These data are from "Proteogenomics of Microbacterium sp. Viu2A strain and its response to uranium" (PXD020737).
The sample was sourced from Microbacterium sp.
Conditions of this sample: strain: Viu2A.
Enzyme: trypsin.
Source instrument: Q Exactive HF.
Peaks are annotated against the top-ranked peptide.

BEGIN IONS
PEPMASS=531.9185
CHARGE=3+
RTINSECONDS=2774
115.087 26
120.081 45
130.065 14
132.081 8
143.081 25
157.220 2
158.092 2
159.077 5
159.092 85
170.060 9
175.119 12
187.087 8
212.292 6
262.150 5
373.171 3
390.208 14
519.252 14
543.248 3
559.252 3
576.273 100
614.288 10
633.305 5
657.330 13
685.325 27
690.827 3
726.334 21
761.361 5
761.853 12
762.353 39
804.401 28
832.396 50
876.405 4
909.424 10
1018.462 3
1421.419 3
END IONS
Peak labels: 175.119 is y1 | 262.150 is y2 | 390.208 is y3 | 519.252 is y4 | 576.273 is y5 | 762.353 is y6 | 909.424 is y7 | 633.305 is y10++ | 726.334 is y12++ | 761.853 is y13++ | 143.081 is b2 | 614.288 is b6 | 685.325 is b7 | 832.396 is b8 | 1018.462 is b9 | 158.092 is y1-NH3 | 559.252 is y5-NH3 | 373.171 is y6-NH3++ | 115.087 is a2 | 657.330 is a7 | 804.401 is a8 | 120.081 is Imm-F | 159.092 is Imm-W
First choice: AAADREAFWGEQSR
Assignment confidence: 99%
Other possibilities: none found
Chemical formula: C68H100N22O23
Monoisotopic mass: 1592.7332 Da
Cleavages seen: 11 of 13
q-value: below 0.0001
Precursor neutral mass: 1592.734 Da
Residues whose order the peaks leave open: A3-D4, R5-E6